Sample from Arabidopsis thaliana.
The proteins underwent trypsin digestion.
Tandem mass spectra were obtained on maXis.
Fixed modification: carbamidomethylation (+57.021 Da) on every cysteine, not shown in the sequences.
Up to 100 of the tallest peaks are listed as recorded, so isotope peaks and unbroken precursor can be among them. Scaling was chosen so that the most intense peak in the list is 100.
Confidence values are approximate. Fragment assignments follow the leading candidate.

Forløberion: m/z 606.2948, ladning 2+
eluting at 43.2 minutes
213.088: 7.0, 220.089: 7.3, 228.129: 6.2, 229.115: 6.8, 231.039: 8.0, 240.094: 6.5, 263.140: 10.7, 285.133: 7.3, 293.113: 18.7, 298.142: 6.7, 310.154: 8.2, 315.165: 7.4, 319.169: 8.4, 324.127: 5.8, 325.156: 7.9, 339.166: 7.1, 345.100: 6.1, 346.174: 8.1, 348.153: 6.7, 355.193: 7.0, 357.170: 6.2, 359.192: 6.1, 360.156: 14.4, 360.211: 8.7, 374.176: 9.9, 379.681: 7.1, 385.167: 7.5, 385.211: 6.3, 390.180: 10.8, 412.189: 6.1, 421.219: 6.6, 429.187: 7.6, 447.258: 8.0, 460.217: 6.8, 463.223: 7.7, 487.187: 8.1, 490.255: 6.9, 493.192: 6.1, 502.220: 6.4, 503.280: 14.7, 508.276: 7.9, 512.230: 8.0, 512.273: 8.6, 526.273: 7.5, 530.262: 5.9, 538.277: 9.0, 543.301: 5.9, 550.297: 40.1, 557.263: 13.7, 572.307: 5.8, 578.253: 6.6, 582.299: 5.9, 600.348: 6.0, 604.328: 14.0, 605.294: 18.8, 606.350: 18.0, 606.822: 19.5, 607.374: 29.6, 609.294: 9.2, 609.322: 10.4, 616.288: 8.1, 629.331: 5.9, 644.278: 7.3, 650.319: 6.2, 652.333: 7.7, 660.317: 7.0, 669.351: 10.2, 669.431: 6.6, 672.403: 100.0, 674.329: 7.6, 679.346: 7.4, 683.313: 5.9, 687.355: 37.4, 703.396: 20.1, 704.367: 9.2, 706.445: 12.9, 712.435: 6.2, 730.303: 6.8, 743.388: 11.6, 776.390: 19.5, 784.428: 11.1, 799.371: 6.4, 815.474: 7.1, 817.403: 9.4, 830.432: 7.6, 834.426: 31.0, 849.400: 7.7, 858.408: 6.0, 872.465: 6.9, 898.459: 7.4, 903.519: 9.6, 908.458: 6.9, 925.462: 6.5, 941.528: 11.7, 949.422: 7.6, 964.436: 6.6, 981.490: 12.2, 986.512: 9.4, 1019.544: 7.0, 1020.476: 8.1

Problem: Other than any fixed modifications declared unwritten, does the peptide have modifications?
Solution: No modifications to list.

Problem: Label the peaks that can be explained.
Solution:
| m/z | ion |
|---|---|
| 550.297 | y4 |
| 687.355 | y5 +H |
| 834.426 | y6 +F |
| 981.490 | y7 +F |
| 669.351 | y5-H2O |
| 817.403 | y6-NH3 |
| 213.088 | b2-H2O |
| 360.156 | b3-H2O |
| 644.278 | b5-H2O |

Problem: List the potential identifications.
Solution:
1. ETFFHFEVR (99%)

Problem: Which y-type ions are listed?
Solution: y4, y5, y6 and y7.